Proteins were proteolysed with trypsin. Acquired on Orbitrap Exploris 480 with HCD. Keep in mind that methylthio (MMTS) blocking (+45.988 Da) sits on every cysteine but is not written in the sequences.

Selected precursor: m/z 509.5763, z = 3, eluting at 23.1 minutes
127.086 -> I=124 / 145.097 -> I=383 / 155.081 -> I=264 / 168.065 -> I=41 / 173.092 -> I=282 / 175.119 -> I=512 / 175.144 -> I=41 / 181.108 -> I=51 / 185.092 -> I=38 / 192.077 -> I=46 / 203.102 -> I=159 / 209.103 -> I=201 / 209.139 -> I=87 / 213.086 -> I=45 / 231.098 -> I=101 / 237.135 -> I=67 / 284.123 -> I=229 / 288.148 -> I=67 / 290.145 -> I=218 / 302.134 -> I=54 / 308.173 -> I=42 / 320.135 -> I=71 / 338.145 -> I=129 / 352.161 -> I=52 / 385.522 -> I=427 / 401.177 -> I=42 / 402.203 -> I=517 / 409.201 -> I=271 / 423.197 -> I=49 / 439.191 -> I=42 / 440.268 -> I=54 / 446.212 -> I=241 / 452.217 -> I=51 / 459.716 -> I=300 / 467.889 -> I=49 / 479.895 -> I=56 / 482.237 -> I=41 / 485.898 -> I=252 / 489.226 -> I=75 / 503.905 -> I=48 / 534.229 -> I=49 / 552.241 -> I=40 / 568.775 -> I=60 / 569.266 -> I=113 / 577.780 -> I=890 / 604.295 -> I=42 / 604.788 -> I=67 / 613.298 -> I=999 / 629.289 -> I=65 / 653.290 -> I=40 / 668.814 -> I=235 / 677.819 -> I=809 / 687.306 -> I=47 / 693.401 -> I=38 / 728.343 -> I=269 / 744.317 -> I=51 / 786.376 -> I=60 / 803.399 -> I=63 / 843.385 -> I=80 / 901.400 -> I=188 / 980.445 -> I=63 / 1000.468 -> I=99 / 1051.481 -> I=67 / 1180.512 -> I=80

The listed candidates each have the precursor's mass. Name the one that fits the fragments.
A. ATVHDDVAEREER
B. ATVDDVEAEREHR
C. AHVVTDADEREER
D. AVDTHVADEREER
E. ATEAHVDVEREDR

The answer is ATEAHVDVEREDR, option E.

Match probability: 0.99
Peak assignments: {"613.298": "y10++", "577.780": "y9++", "677.819": "y11++", "402.203": "y6++", "175.119": "y1", "145.097": "a2", "459.716": "y7++", "173.092": "b2", "409.201": "y10+++", "728.343": "y12++", "155.081": "b2-H2O", "485.898": "y12+++", "668.814": "y11-H2O++", "284.123": "b3-H2O", "290.145": "y2", "209.103": "internal AH", "901.400": "y7-NH3", "203.102": "internal TE-CO", "338.145": "internal EAH", "569.266": "y9-NH3++", "231.098": "internal TE", "1000.468": "y8-NH3", "209.139": "internal HV-CO", "320.135": "internal EAH-H2O", "288.148": "y4++", "604.788": "y10-NH3++", "237.135": "internal HV", "803.399": "y6", "786.376": "y6-NH3", "568.775": "y9-H2O++", "302.134": "b3", "352.161": "internal HVD", "452.217": "y11+++", "181.108": "internal AH-CO", "423.197": "internal AHVD", "503.905": "precursor-NH3+++", "687.306": "y5-NH3", "213.086": "internal TE-H2O", "308.173": "internal AHV", "401.177": "y3-H2O", "604.295": "y10-H2O++", "439.191": "internal TEAH"}